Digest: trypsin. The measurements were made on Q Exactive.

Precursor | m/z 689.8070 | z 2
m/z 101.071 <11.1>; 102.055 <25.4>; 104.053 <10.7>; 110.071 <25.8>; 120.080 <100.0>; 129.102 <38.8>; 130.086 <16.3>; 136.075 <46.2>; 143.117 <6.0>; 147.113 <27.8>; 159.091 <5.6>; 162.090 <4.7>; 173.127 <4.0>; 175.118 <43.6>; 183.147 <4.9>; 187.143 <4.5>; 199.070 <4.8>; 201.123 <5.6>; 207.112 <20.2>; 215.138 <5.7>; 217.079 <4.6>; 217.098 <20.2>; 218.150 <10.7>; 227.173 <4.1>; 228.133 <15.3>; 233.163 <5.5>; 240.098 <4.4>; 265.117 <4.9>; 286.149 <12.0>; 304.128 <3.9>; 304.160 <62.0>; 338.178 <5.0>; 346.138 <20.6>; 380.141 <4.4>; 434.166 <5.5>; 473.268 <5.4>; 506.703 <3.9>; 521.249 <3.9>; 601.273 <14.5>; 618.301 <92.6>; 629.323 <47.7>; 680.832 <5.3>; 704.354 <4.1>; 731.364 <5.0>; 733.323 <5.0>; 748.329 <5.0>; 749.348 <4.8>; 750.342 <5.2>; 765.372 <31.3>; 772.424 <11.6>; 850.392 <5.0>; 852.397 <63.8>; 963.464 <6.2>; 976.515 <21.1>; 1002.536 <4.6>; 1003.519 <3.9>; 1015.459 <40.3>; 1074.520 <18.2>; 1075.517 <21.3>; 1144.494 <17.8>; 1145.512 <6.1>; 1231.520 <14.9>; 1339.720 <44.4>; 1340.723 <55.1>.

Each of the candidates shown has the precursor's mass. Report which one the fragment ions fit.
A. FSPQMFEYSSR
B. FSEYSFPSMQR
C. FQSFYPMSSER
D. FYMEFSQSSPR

FSEYSFPSMQR, labeled B.

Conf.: almost certain, 99%
Ions assigned: y1 at 175.118, y4 at 521.249, y5 at 618.301, y6 at 765.372, y7 at 852.397, y8 at 1015.459, y9 at 1144.494, y10 at 1231.520, y2-17 at 286.149, y5-17 at 601.273, y6-17 at 748.329, b2-18 at 217.098, b3-18 at 346.138, a2 at 207.112, internal SE-18 at 199.070, internal SE at 217.079, internal SEY at 380.141, imm. Q at 101.071, imm. E at 102.055, imm. M at 104.053, imm. F at 120.080, imm. Y at 136.075